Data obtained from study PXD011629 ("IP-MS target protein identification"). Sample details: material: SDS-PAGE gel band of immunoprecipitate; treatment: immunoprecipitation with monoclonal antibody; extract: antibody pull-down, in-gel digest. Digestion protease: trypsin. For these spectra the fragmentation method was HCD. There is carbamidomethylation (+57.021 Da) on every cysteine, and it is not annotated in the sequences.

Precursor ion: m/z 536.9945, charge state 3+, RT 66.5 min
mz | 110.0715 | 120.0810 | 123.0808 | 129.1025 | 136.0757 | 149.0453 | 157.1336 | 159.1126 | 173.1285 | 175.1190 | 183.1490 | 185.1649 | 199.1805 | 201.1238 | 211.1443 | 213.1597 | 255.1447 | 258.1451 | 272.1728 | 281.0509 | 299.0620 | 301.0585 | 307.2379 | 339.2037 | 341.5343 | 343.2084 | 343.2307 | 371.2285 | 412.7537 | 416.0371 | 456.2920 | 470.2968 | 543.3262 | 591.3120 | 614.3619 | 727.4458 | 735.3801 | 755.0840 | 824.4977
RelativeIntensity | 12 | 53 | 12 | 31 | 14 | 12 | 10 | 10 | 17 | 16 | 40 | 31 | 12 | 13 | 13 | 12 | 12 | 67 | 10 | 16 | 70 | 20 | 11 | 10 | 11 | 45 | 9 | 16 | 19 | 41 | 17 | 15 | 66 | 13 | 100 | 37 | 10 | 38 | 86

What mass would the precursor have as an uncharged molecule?
Computed: 1607.962 Da. Method: (m/z − 1.00728) × 3.

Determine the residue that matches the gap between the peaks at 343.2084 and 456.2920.
Taking the difference yields 113.0836, in agreement with leucine or isoleucine (L/I), residue mass 113.0841.

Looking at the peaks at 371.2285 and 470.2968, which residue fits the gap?
The difference is 99.0683, which corresponds to valine (V), residue mass 99.0684.

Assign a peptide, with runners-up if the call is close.
SGLLVLTTPLASLAPR (high, 99%)

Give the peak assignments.
y6 614.3619
y8 824.4977
b3 258.1451
y5 543.3262
y3 343.2084
PL-28 internal 183.1490
y7 727.4458
LV-28 internal 185.1649
y8^2 412.7537
y4 456.2920
SL-28 internal 173.1285
y1 175.1190
b4 371.2285
b5 470.2968
PL internal 211.1443
SL internal 201.1238
LV internal 213.1597
y2-17 255.1447
y2 272.1728

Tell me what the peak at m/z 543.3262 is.
The signal at m/z 543.3262 corresponds to y5, namely the last 5 residues (SLAPR), charge 1+.

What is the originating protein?
Bifunctional coenzyme A synthase (COASY, Q13057, Homo sapiens), residues 6 to 21.